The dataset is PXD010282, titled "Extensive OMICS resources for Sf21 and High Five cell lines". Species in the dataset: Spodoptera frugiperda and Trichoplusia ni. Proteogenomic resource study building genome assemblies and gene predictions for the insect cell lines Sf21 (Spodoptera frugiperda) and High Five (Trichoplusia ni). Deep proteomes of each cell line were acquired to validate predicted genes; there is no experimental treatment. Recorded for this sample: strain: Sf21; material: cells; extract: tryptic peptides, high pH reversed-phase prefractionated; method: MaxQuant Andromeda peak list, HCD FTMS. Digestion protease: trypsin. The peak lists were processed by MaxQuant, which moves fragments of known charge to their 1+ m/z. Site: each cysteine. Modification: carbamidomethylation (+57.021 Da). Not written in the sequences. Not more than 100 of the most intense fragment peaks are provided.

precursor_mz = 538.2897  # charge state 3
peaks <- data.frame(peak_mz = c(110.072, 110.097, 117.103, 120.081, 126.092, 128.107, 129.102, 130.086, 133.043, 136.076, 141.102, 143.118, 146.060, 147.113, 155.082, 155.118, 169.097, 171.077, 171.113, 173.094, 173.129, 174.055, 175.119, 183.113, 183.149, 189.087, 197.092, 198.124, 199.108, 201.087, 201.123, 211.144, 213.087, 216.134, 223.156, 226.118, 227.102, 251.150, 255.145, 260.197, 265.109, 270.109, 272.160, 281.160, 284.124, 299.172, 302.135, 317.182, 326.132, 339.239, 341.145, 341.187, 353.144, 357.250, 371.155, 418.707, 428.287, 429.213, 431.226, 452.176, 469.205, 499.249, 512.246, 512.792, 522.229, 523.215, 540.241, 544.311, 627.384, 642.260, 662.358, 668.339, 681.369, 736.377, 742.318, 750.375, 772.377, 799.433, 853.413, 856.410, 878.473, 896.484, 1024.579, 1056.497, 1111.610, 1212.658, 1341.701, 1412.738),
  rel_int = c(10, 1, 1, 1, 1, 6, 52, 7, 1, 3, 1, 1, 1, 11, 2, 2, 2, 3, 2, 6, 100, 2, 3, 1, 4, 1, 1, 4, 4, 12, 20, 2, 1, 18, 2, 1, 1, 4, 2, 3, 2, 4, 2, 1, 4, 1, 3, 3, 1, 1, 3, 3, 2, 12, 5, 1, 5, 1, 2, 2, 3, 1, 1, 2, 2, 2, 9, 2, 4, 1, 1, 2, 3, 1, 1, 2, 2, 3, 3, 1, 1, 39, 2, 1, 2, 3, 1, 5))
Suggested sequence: TVAETSKPGDAQAPLK - 99%
Modified residues: none
Chemical formula: C69H117N19O25
Precursor mass error: +0.3 ppm
Intensity explained: 79%
Taxon: Spodoptera frugiperda
Measured neutral mass: 1611.847 Da
Peptide ends: one end was not made by the enzyme
Residues whose order the peaks leave open: T1-V2, G9-D10, A11-Q12
What each peak is: 147.113 y(1), 260.197 y(2), 357.250 y(3), 428.287 y(4), 627.384 y(6), 799.433 y(8), 896.484 y(9), 1024.579 y(10), 512.792 y(10)²⁺, 1111.610 y(11), 1212.658 y(12), 1341.701 y(13), 1412.738 y(14), 201.123 b(2), 272.160 b(3), 129.102 y(1)-H2O, 130.086 y(1)-NH3, 339.239 y(3)-H2O, 878.473 y(9)-H2O, 183.113 b(2)-H2O, 173.129 a(2), 141.102 AP-CO internal, 143.118 VA-CO internal, 155.082 PG internal, 169.097 AP internal, 171.077 TS-H2O internal, 171.113 VA internal, 173.094 AE-CO internal, 183.149 PL-CO internal, 189.087 TS internal, 198.124 SK-H2O internal, 201.087 AE internal, 211.144 PL internal, 216.134 SK internal, 270.109 PGD internal, 284.124 AET-H2O internal, 299.172 TSK-H2O internal, 302.135 AET internal, 317.182 TSK internal, 341.145 PGDA internal, 469.205 PGDAQ internal, 540.241 PGDAQA internal